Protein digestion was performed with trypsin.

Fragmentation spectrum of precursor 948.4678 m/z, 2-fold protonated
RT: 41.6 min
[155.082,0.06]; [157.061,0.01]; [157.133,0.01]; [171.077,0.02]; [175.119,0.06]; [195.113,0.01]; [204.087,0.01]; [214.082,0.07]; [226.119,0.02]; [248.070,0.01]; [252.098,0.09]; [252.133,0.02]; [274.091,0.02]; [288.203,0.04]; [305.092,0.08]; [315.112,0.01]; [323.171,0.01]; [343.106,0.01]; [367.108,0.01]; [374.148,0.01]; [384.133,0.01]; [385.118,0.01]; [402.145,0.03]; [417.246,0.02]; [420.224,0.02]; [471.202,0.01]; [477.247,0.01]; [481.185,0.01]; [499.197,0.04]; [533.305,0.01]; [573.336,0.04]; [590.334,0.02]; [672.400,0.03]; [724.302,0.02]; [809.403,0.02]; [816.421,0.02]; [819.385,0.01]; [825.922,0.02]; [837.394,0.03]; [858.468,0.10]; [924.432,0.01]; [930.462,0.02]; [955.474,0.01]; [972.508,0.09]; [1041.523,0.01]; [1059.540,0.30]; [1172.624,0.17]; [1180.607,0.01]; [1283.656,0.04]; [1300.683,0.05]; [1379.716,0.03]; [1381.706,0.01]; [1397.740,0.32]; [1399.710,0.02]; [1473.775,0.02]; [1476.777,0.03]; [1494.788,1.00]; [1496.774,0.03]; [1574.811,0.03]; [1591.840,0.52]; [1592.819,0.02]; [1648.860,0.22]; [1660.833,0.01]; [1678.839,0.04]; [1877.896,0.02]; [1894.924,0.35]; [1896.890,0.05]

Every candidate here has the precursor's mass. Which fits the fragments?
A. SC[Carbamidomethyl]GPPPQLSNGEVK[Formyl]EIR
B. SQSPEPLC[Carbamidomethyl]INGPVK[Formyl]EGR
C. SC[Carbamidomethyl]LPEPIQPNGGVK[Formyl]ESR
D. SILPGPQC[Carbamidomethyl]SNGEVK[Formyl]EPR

A
Totals of matched b and y ions: 21 for A, 2 for B, 3 for C and 1 for D.

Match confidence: 0.90
Matched peaks: 1494.79 (y13) | 1591.84 (y14) | 1397.74 (y12) | 1059.54 (y9) | 1648.86 (y15) | 1172.62 (y10) | 858.47 (y7) | 972.51 (y8) | 305.09 (b3) | 155.08 (int GP) | 175.12 (y1) | 1300.68 (y11) | 499.20 (b5) | 288.20 (y2) | 573.34 (y4) | 1283.66 (y11-NH3) | 402.15 (b4) | 1476.78 (y13-H2O) | 837.39 (b8) | 672.40 (y5) | 1379.72 (y12-H2O) | 1574.81 (y14-NH3) | 420.22 (int PPPQ) | 252.13 (int GPP) | 226.12 (int PQ) | 724.30 (b7) | 417.25 (y3) | 809.40 (a8) | 816.42 (y15-NH3²⁺) | 248.07 (b2) | 384.13 (b4-H2O) | 1041.52 (y9-H2O) | 195.11 (int PP) | 481.19 (b5-H2O) | 323.17 (int PPQ) | 315.11 (int C[Carbamidomethyl]GP) | 471.20 (a5) | 374.15 (a4) | 819.39 (b8-H2O) | 924.43 (b9) | 533.31 (int PPPQL) | 955.47 (y8-NH3)